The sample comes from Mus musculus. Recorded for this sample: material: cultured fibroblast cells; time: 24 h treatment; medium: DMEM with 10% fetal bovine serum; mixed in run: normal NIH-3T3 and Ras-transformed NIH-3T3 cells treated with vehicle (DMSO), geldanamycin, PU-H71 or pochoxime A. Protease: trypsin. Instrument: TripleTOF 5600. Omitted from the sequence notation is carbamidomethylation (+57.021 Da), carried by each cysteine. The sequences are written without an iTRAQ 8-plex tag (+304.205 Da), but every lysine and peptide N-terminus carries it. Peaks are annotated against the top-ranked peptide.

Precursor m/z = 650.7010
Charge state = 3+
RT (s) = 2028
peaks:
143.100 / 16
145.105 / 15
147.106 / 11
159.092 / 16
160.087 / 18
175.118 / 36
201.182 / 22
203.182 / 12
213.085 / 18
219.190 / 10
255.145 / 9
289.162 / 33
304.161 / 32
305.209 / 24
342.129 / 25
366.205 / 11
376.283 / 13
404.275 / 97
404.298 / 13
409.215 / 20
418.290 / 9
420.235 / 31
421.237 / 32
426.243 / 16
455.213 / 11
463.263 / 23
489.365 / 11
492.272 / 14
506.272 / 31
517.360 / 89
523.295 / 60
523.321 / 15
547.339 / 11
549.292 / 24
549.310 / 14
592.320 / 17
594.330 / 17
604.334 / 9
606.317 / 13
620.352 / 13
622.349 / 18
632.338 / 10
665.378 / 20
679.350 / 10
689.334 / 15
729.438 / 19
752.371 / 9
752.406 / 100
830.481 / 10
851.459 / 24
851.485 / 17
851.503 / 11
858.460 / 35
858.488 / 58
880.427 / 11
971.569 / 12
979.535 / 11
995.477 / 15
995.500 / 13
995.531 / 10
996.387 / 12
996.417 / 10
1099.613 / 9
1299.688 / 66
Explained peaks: 175.118 = y1; 426.243 = y4; 523.295 = y5; 594.330 = y6; 665.378 = y7; 752.406 = y8; 851.485 = y9; 979.535 = y10; 404.275 = b1; 517.360 = b2; 729.438 = b4; 858.488 = b5; 971.569 = b6; 1099.613 = b7; 255.145 = y2-17; 409.215 = y4-17; 506.272 = y5-17; 289.162 = y6-17^2+; 376.283 = a1; 489.365 = a2; 213.085 = internal PD; 342.129 = internal PDE; 455.213 = internal LPDE; 305.209 = whole tag
Best match: VLPDELQVSAAPPGPR
Probability: 99%
Modifications: only the fixed ones
Theoretical neutral mass: 1949.0889 Da
Taxon: Mus musculus
Measured neutral mass: 1949.081 Da
Residues whose order the peaks leave open: P3-D4, P13-P15